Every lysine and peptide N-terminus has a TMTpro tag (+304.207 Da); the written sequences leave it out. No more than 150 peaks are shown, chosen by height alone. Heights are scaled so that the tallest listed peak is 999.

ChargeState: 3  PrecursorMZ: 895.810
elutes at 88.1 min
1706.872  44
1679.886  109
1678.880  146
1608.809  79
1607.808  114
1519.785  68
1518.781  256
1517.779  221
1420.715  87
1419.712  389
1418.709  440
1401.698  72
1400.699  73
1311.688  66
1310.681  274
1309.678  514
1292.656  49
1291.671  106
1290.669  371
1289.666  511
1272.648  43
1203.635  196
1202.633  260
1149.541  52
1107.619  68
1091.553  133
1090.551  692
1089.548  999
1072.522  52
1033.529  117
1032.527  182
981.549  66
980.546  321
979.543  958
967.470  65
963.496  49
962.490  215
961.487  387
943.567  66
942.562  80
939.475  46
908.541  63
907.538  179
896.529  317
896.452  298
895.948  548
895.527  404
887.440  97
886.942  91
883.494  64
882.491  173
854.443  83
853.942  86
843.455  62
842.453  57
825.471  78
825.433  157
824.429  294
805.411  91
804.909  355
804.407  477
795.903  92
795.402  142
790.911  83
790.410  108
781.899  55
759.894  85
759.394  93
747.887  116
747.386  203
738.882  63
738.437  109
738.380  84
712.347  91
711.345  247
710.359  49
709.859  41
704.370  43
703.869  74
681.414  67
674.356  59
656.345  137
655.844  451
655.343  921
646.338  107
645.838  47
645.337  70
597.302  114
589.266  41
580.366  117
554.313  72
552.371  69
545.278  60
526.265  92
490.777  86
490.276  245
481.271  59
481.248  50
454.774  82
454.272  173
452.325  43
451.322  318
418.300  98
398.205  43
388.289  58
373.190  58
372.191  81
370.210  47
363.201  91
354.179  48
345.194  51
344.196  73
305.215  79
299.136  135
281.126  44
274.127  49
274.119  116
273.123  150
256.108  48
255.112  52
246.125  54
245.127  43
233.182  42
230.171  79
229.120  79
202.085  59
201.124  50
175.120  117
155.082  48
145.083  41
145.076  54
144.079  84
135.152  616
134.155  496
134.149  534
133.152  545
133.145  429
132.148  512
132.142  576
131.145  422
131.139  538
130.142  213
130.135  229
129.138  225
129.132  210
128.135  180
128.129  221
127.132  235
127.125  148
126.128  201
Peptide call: RIAFDAESDPSNVPGSGTEK [99%]
Elemental formula: C103[13C]14H187N27[15N]4O40
Cleavages seen: 13 of 19
Protein match: Engulfment and cell motility protein 2 (Elmo2, Q8BHL5)
Organism: Mus musculus
Precursor neutral mass: 2684.408 Da
Fragment assignments: 126.13 -> reporter, 127.13 -> reporter, 127.13 -> reporter, 128.13 -> reporter, 128.14 -> reporter, 129.13 -> reporter, 129.14 -> reporter, 130.14 -> reporter, 130.14 -> reporter, 131.14 -> reporter, 131.15 -> reporter, 132.14 -> reporter, 132.15 -> reporter, 133.15 -> reporter, 133.15 -> reporter, 134.15 -> reporter, 134.16 -> reporter, 135.15 -> reporter, 155.08 -> int(PG), 202.09 -> int(SN), 281.13 -> int(PSN-H2O), 299.14 -> int(PSN), 305.22 -> whole tag, 398.21 -> int(PSNV), 451.32 -> y1, 452.33 -> y1 iso1, 454.27 -> b5²⁺, 454.77 -> b5²⁺ iso1, 490.28 -> y7²⁺, 490.78 -> y7²⁺ iso1, 554.31 -> b7²⁺, 580.37 -> y2, 646.34 -> b9-H2O²⁺, 655.34 -> b9²⁺, 655.84 -> b9²⁺ iso1, 656.35 -> b9²⁺ iso2, 681.41 -> y3, 703.87 -> b10²⁺, 704.37 -> b10²⁺ iso1, 738.38 -> b11-H2O²⁺, 738.44 -> y4, 738.88 -> b11-H2O²⁺ iso1, 747.39 -> b11²⁺, 747.89 -> b11²⁺ iso1, 795.40 -> b12-H2O²⁺, 795.90 -> b12-H2O²⁺ iso1, 804.41 -> b12²⁺, 804.91 -> b12²⁺ iso1, 805.41 -> b12²⁺ iso2, 825.47 -> y5, 853.94 -> b13²⁺, 854.44 -> b13²⁺ iso1, 882.49 -> y6, 883.49 -> y6 iso1, 907.54 -> b5, 908.54 -> b5 iso1, 979.54 -> y7, 980.55 -> y7 iso1, 981.55 -> y7 iso2, 1107.62 -> b7, 1292.66 -> b9-NH3, 1309.68 -> b9, 1310.68 -> b9 iso1, 1311.69 -> b9 iso2, 1607.81 -> b12, 1608.81 -> b12 iso1, 1678.88 -> a13, 1679.89 -> a13 iso1, 1706.87 -> b13

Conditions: Species of origin: Mus musculus. The sample: run type: fraction series; material: hippocampus; fraction: 40. Proteins were digested with trypsin. Precursors were fragmented using HCD; instrument: Orbitrap Exploris 480.